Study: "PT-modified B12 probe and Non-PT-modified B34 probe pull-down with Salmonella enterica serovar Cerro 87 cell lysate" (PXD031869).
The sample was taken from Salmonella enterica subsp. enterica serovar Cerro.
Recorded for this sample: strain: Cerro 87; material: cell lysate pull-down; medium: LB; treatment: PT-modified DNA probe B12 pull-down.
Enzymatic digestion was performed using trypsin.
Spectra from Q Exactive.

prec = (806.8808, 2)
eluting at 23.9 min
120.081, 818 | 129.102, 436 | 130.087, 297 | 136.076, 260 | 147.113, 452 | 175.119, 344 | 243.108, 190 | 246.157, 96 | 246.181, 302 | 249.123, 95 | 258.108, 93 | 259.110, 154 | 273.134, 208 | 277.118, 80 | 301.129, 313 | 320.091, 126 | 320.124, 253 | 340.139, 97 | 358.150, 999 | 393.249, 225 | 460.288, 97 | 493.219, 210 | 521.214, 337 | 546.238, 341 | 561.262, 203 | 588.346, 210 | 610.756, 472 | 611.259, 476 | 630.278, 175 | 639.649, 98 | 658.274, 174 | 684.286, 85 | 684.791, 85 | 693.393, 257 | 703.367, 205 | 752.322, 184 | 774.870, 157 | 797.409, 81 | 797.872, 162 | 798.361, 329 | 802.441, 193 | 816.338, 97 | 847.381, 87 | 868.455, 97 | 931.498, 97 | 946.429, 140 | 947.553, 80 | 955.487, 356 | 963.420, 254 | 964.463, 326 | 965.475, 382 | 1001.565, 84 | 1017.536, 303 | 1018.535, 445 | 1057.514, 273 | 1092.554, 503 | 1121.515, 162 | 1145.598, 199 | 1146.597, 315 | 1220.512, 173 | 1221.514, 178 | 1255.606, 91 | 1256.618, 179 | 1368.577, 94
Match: YGHYHSAFQEFVK
ID confidence: 0.99
Modified residues: none
Chemical formula: C77H101N19O20
Calculated mass: 1611.7470 Da
Backbone bonds with an ion: 10 of 12
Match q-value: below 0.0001
Order not fixed by the main ion series: Y1-H3
Fragment matches:
120.081 Imm-F
129.102 y1-18
130.087 y1-17
136.076 Imm-Y
147.113 y1
246.181 y2
249.123 int(EF-28)
258.108 int(QE)
259.110 int(EF-18)
273.134 int(HY-28)
277.118 int(EF)
301.129 int(HY)
340.139 b3-18
358.150 b3
393.249 y3
493.219 a4
521.214 b4
546.238 b9^2
610.756 b10^2
611.259 b10^2+i
630.278 a5
658.274 b5
684.286 b11^2
684.791 b11^2+i
797.409 y6
797.872 p-18^2
798.361 p-17^2
816.338 b7
868.455 y7
955.487 y8
963.420 b8
1092.554 y9
1220.512 b10
1221.514 b10+i
1255.606 y10